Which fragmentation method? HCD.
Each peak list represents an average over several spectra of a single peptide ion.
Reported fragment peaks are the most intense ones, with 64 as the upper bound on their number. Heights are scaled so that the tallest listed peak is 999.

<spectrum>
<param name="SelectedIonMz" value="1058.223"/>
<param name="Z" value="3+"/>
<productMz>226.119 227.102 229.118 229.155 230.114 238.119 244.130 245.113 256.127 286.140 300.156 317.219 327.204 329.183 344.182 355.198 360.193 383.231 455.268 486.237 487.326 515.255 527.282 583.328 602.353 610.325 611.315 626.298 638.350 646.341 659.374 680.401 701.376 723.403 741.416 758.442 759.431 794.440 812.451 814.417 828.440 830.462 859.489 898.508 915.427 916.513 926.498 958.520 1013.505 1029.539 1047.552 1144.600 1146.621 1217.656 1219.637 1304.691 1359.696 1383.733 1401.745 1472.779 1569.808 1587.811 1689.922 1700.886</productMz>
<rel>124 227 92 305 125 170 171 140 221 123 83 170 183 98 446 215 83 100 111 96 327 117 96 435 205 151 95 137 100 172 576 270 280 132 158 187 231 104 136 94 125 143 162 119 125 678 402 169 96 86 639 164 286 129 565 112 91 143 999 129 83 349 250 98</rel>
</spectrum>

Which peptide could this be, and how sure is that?
TTTTQLLAQWSQLLGEPSAVMGTVGN(deam)GLLGK [very high]

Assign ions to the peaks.
1401.745 [y15+], 916.513 [y10+], 1047.552 [y11+], 659.374 [y7+], 1587.811 [y17+], 487.326 [y5+], 1146.621 [y12+], 701.376 [y15++], 759.431 [b7+], 227.102 [EP internal], 256.127 [PSA internal], 355.198 [PSAV internal], 602.353 [y6+], 758.442 [y8+], 646.341 [b6+], 317.219 [y3+], 238.119 [PSA-H2O internal], 958.520 [b9+], 1144.600 [b10+], 859.489 [y9+], 741.416 [b7-H2O+], 1383.733 [y15-H2O+], 830.462 [b8+], 812.451 [b8-H2O+], 1472.779 [b13+], 1217.656 [y13+], 230.114 [TQ internal], 286.140 [b3-H2O+], 898.508 [y10-H2O+], 515.255 [WSQL internal], 1304.691 [y14+], 1700.886 [y18+], 329.183 [SQL internal], 486.237 [PSAVM internal], 1359.696 [b12+], 1029.539 [y11-H2O+], 300.156 [LGE internal], 1569.808 [y17-H2O+]

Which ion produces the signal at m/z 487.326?
Identity of m/z 487.326: y5+ - the last 5 residues (GLLGK), charge 1+.

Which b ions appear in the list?
b6, b7, b8, b9, b10, b12 and b13.